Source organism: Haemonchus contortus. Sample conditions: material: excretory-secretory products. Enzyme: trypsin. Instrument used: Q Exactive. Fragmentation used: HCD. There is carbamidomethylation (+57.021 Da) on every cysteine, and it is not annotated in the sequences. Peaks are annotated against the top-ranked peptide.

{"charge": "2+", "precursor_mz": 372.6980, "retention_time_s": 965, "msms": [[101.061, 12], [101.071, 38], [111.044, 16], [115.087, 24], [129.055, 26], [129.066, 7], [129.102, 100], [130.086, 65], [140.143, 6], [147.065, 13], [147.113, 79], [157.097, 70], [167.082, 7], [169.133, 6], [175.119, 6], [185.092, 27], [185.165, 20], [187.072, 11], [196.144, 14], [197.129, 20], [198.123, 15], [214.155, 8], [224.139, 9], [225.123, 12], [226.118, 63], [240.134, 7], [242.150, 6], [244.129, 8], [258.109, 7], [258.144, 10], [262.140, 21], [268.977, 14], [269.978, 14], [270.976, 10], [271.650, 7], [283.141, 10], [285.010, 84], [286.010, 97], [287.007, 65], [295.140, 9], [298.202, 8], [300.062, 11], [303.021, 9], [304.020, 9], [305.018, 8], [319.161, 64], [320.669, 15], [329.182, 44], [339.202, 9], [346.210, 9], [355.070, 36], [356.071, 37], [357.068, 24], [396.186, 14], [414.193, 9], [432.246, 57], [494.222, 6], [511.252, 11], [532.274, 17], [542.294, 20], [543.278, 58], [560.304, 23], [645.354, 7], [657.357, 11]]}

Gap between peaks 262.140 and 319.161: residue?
Observed 57.021, residue mass 57.021, matched to glycine (G).

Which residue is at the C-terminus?
K, lysine.

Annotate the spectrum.
147.113	y1 +K
262.140	y2 +D
319.161	y3 +G
432.246	y4 +L
560.304	y5 +Q
657.357	y6 +P
329.182	y6++
185.092	b2 +SP
129.102	y1-H2O
130.086	y1-NH3
244.129	y2-H2O
542.294	y5-H2O
543.278	y5-NH3
271.650	y5-H2O++
320.669	y6-NH3++
167.082	b2-H2O
295.140	b3-H2O
157.097	a2
339.202	internal PQL
511.252	internal PQLGD
101.071	Imm-Q

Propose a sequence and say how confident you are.
#1 SPQLGDK [confident, 99%]

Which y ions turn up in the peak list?
y1, y2, y3, y4, y5 and y6.